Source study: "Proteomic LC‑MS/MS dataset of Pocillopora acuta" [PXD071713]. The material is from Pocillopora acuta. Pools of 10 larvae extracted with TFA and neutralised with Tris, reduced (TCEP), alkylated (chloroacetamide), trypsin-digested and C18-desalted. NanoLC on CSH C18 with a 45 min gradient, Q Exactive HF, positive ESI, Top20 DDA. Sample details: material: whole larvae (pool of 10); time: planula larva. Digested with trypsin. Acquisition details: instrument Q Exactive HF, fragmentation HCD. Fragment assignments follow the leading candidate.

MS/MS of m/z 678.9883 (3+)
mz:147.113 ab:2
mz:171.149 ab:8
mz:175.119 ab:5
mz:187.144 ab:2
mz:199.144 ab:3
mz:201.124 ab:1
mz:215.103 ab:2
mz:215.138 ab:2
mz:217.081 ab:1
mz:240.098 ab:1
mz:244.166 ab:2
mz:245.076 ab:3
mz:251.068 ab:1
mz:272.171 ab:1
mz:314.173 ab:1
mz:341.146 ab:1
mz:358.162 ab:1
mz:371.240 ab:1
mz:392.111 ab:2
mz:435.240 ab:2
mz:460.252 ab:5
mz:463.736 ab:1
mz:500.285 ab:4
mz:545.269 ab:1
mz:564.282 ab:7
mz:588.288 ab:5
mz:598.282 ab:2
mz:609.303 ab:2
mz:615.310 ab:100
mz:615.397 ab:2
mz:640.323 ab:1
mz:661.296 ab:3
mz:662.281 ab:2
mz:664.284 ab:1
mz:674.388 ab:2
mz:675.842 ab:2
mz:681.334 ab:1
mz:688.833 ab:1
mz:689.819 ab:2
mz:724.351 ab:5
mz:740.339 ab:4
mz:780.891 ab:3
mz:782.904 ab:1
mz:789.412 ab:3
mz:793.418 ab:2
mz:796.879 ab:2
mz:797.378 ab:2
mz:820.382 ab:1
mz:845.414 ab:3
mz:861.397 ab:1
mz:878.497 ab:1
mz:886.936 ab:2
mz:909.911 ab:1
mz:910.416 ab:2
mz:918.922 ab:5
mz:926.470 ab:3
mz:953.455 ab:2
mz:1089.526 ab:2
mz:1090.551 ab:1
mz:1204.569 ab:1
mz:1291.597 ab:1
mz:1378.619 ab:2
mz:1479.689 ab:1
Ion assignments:
175.119,y(1)
460.252,y(4)
674.388,y(6)
789.412,y(7)
926.470,y(8)
463.736,y(8)++
1089.526,y(9)
545.269,y(9)++
1204.569,y(10)
1291.597,y(11)
1378.619,y(12)
689.819,y(12)++
1479.689,y(13)
740.339,y(13)++
796.879,y(14)++
861.397,y(15)++
918.922,y(16)++
199.144,b(2)
314.173,b(3)
909.911,y(16)-H2O++
910.416,y(16)-NH3++
171.149,a(2)
358.162,DEL internal
797.378,y(14)++ isotope
Ranked matches: {"VVDELTSSDYHDTLPSTR": "high, 90%"}
Modifications: none
Molecular formula: C86H135N23O34
Precursor error: -5.5 ppm
Intensity explained: 24%
Bonds covered: 13 of 17
Measured neutral mass: 2033.943 Da
Residues whose order the peaks leave open: T13-L14, P15-T17